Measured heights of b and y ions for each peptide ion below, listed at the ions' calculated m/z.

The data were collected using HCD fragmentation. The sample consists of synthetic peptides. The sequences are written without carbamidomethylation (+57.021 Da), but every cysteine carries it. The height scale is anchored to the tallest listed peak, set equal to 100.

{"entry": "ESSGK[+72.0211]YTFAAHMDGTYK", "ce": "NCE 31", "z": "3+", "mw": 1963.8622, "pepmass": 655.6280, "moz": [147.113,217.082,310.176,411.224,426.189,461.708,468.245,497.227,522.238,561.251,570.761,583.272,621.285,626.286,702.816,714.313,749.319,802.874,831.385,851.372,874.901,918.417,922.409,993.446,1140.514,1241.562,1404.625], "i": [73,35,27,10,20,11,37,38,5,3,46,21,66,6,100,40,1,18,20,39,12,5,31,33,37,22,8], "ann": ["y1","b2","y2","y3","y7²⁺","y8²⁺","y4","y9²⁺","b9²⁺","b5","y10²⁺","y5","y11²⁺","b11²⁺","y12²⁺","y6","b13²⁺","y13²⁺","y14²⁺","y7","y15²⁺","y16²⁺","y8","y9","y10","y11","y12"]}

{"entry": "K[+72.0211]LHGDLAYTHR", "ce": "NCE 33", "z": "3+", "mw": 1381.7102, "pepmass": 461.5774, "moz": [156.593,175.119,207.116,226.137,288.648,312.161,312.178,314.207,324.167,413.226,451.266,508.288,535.262,576.289,591.804,623.315,647.326,736.399,760.410,807.436,875.437,932.458], "i": [6,66,11,3,12,20,37,5,4,100,15,5,16,94,2,77,32,51,6,36,4,14], "ann": ["y2²⁺","y1","y3²⁺","b3²⁺","y4²⁺","b5²⁺","y2","b2","y5²⁺","y3","b3","b4","y9²⁺","y4","y10²⁺","b5","y5","b6","y6","b7","y7","y8"]}

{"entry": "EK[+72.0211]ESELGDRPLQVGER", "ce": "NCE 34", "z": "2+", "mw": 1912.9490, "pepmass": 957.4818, "moz": [175.119,330.166,361.183,459.209,460.251,477.778,546.241,563.802,620.344,675.283,701.394,728.381,792.902,798.447,892.961,954.548,960.416,1116.517,1326.654,1455.755,1739.845], "i": [73,26,13,10,13,100,4,7,42,5,6,50,7,65,42,23,6,22,8,5,26], "ann": ["y1","b2","y3","b3","y4","y8²⁺","b4","y10²⁺","y11²⁺","b5","y6","y13²⁺","y14²⁺","y7","y15²⁺","y8","b8","b9","b11","y13","b15"]}

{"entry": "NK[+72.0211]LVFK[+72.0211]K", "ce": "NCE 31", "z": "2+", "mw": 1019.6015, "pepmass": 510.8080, "moz": [147.113,315.166,337.697,347.229,353.729,428.250,453.787,494.297,527.319,593.366,674.387,706.450,874.503,906.566], "i": [38,100,1,54,2,27,9,58,7,59,10,71,1,5], "ann": ["y1","b2","b5²⁺","y2","y5²⁺","b3","y6²⁺","y3","b4","y4","b5","y5","b6","y6"]}

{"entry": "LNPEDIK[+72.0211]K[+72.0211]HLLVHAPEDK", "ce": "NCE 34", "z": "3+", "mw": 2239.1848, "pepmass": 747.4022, "moz": [147.113,228.134,262.140,325.187,398.203,488.235,559.272,679.875,696.331,779.933,795.400,836.475,876.986,893.989,908.484,958.510,1007.036,1021.568,1158.627,1358.743], "i": [57,74,31,19,7,100,47,16,44,14,24,28,14,48,22,24,55,28,28,13], "ann": ["y1","b2","y2","b3","y7²⁺","y4","y5","y11²⁺","y6","y12²⁺","y7","y13²⁺","b14²⁺","y14²⁺","y8","y15²⁺","y16²⁺","y9","y10","y11"]}

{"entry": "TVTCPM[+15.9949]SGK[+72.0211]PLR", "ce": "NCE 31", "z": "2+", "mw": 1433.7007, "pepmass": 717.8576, "moz": [175.119,201.123,288.203,302.171,385.256,438.734,462.202,487.260,567.276,585.372,617.800,642.393,729.425,793.322,876.461,973.514], "i": [100,38,5,12,22,1,1,69,3,1,6,14,14,1,4,55], "ann": ["y1","b2","y2","b3","y3","y7²⁺","b4","y8²⁺","y9²⁺","y4","y10²⁺","y5","y6","b7","y7","y8"]}